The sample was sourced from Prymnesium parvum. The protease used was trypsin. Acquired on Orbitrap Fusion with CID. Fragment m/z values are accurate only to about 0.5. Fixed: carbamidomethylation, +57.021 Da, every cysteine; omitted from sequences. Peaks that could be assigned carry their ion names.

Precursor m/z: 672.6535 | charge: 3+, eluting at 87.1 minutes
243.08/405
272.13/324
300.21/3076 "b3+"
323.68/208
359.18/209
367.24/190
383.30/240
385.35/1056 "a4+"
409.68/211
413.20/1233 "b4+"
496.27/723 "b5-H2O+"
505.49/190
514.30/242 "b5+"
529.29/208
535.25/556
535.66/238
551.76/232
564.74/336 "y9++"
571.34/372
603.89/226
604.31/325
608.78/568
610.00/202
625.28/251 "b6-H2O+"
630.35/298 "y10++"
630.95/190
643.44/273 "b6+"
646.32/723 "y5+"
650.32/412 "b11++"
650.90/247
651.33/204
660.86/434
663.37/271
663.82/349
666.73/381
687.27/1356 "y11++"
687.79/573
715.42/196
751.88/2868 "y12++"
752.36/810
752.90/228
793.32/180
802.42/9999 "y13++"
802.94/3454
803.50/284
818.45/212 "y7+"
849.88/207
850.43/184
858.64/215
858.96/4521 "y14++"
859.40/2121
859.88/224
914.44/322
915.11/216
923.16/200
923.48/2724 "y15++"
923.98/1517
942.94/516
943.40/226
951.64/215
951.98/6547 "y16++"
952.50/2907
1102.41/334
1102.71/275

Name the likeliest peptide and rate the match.
IGEITENMFYTAPMKDR
Conf.: 99%
Other candidates: none close